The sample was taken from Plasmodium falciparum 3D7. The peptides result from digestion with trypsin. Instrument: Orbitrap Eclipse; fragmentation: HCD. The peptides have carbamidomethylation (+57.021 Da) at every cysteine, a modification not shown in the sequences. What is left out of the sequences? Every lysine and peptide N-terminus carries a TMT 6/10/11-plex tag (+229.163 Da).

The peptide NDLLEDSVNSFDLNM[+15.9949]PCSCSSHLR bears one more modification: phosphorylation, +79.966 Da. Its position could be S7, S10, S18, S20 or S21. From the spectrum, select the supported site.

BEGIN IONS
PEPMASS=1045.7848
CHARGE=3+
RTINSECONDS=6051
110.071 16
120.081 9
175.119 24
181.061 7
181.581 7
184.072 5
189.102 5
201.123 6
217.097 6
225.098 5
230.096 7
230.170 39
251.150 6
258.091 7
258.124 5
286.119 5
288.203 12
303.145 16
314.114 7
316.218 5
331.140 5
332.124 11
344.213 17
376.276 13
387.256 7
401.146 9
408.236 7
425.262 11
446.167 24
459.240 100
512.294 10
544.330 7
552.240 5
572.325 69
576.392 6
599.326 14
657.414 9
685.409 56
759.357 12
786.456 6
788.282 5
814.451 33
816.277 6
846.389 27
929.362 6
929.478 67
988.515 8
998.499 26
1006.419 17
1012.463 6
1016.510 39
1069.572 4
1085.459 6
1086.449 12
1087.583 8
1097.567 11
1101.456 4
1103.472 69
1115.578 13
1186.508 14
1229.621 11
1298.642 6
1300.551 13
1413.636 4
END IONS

The answer is S10, corresponding to NDLLEDSVNS[+79.9663]FDLNM[+15.9949]PCSCSSHLR. Evidence: b7 at 1016.510, b8 at 1115.578 and b9 at 1229.621. Fits S10. Does not fit S7. The site that agrees with y7 at 846.389, y8 at 1006.419 and y9 at 1103.472 is S10 and not S18. A modification at S10 accounts for y7 at 846.389, y8 at 1006.419 and y9 at 1103.472, whereas one at S20 does not.

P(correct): 99%
Matched peaks: immonium H at 110.071; immonium F at 120.081; y1 at 175.119; SH internal at 225.098; PC-CO internal at 230.096; intact tag at 230.170; HL internal at 251.150; PC internal at 258.091; y2 at 288.203; a1 at 316.218; b1 at 344.213; y3-NH3 at 408.236; y3 at 425.262; b2 at 459.240; y4 at 512.294; a3 at 544.330; y9++ at 552.240; b3 at 572.325; y5 at 599.326; a4 at 657.414; b4 at 685.409; y6 at 759.357; a5 at 786.456; b5 at 814.451; y7 at 846.389; b6 at 929.478; a7 at 988.515; b7-H2O at 998.499; y8 at 1006.419; b7 at 1016.510; y9-H2O at 1085.459; y9-NH3 at 1086.449; a8 at 1087.583; b8-H2O at 1097.567; y9 at 1103.472; b8 at 1115.578; y10-CH4SO at 1186.508; b9 at 1229.621; b10-H3PO4 at 1298.642; y11-CH4SO at 1300.551; y12-CH4SO at 1413.636